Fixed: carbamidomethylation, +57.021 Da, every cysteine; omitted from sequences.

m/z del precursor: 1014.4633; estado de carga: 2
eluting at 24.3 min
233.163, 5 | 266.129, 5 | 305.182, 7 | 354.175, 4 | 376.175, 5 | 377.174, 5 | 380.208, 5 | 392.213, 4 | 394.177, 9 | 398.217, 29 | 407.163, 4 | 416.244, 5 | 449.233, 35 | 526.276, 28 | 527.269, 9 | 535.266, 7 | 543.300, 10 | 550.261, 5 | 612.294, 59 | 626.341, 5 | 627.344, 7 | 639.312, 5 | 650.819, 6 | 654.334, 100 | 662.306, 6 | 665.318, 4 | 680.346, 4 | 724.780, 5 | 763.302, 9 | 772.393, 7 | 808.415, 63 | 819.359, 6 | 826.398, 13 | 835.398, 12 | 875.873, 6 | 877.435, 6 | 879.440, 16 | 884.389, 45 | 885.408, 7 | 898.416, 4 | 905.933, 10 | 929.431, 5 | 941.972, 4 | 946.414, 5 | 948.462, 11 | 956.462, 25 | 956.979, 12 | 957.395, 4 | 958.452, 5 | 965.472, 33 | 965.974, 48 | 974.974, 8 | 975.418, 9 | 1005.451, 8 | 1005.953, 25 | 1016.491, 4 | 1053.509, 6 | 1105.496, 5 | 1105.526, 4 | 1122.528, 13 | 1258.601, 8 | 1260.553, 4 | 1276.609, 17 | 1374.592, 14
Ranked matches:
* FIHQQPQSSS[Phospho]PVYGSSAK [almost certain]
Mods: phosphorylation on S10; Calculated mass: 2026.9150 Da; Explained intensity: 72%; Bond coverage: 11 of 17; Taxon: Homo sapiens; Neutral mass: 2026.912 Da
Fragment assignments: 233.16 = a(2); 305.18 = y(3); 354.18 = QQP internal; 380.21 = b(3)-H2O; 392.21 = y(4); 398.22 = b(3); 449.23 = y(5); 526.28 = b(4); 612.29 = y(6); 626.34 = a(5); 654.33 = b(5); 808.42 = y(8); 835.40 = y(16)-H3PO4++; 875.87 = y(16)-NH3++; 877.44 = y(9)-H3PO4; 879.44 = b(7); 884.39 = y(16)++; 948.46 = b(8)-H2O; 957.40 = y(9)-H2O; 965.47 = p-H3PO4++; 965.97 = p-H3PO4++ M+1; 975.42 = y(9); 1005.45 = p-H2O++; 1005.95 = p-NH3++; 1053.51 = b(9); 1122.53 = b(10)-H3PO4; 1276.61 = y(13)-H3PO4; 1374.59 = y(13)

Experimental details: Sampled organism(s): Homo sapiens. The peptides result from digestion with trypsin. MS/MS acquired on autoflex.